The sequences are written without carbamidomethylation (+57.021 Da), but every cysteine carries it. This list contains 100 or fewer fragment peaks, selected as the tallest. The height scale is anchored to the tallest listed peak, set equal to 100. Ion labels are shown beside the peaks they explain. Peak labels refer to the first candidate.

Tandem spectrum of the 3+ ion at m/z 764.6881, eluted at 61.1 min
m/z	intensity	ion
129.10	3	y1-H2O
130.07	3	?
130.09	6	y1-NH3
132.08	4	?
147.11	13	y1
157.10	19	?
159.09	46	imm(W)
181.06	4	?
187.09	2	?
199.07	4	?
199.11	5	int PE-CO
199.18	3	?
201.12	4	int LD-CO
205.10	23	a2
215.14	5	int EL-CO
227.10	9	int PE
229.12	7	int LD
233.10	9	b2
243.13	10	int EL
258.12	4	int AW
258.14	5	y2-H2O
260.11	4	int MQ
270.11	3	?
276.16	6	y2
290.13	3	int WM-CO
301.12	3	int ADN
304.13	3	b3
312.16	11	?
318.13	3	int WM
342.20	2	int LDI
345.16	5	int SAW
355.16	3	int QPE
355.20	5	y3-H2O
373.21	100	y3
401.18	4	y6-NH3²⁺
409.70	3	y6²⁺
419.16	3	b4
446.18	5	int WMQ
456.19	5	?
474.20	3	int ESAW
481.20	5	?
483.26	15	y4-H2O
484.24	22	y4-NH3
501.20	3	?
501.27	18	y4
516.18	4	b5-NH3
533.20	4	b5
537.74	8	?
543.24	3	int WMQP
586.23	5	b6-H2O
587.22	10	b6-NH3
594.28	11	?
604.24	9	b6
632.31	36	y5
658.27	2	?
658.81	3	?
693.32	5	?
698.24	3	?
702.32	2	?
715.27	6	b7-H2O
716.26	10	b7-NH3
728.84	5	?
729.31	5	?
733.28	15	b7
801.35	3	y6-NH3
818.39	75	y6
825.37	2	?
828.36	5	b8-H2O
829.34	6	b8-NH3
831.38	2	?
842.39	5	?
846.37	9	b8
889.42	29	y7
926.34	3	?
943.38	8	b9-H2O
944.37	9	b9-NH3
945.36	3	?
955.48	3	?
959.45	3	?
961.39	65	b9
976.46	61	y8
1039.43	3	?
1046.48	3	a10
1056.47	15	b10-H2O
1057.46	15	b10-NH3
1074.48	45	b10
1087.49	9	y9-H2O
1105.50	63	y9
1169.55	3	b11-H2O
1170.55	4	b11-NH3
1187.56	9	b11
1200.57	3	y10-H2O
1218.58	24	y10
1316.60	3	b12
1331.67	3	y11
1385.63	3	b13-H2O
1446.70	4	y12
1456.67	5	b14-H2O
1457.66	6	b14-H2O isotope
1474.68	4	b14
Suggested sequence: TMADNAELDIIESAWMQPEK [almost certain, 99%]
Theoretical neutral mass: 2291.0450 Da; Precursor error: -1.1 ppm; Intensity explained: 88%; Protein match: Chromosome condensation protein dpy-27 (dpy-27, P48996)

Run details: organism=Caenorhabditis elegans. Sample details: treatment: BS3 cross-linking; dose: 0.5 mM BS3; extract: in-gel trypsin digest of cross-linked bands. Digestion of the proteins employed trypsin. Data were collected on Orbitrap Ascend.